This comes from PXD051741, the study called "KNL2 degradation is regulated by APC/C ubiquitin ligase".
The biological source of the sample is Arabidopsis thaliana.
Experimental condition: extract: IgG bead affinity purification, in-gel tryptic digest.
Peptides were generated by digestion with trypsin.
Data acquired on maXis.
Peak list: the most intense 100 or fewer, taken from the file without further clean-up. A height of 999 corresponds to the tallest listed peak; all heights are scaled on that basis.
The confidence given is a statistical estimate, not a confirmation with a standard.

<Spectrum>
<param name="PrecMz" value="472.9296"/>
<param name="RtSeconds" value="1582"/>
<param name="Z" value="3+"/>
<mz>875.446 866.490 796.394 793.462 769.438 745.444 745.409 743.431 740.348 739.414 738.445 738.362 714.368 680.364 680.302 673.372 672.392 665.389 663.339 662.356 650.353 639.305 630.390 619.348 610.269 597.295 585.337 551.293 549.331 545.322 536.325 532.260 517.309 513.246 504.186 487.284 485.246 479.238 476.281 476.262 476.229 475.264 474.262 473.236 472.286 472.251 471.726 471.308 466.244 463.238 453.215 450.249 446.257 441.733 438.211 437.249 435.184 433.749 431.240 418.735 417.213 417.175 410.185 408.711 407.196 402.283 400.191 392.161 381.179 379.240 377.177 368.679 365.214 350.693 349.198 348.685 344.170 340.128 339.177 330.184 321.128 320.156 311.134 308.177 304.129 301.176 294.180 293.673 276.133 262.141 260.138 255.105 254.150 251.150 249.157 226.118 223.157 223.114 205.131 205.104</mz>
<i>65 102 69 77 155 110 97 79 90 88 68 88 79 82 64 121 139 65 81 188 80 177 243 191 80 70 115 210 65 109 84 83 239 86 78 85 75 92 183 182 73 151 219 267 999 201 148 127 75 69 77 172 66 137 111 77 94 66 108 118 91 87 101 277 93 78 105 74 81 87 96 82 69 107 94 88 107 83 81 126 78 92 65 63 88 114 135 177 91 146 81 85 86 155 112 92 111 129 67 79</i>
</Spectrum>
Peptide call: HLSVNPPHQIFK
Match probability: 90%
Formula: C66H101N19O16; Calculated monoisotopic mass: 1415.7674 Da; Intensity explained: 12%; Bond coverage: 7 of 11; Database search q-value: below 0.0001; Measured neutral mass: 1415.767 Da
Annotation:
a2	223.157
b2	251.150
y2	294.180
y7(2+)	433.749
b4	437.249
b8(2+)	441.733
b5	551.293
y5	672.392
b7	745.409
y6	769.438
y7	866.490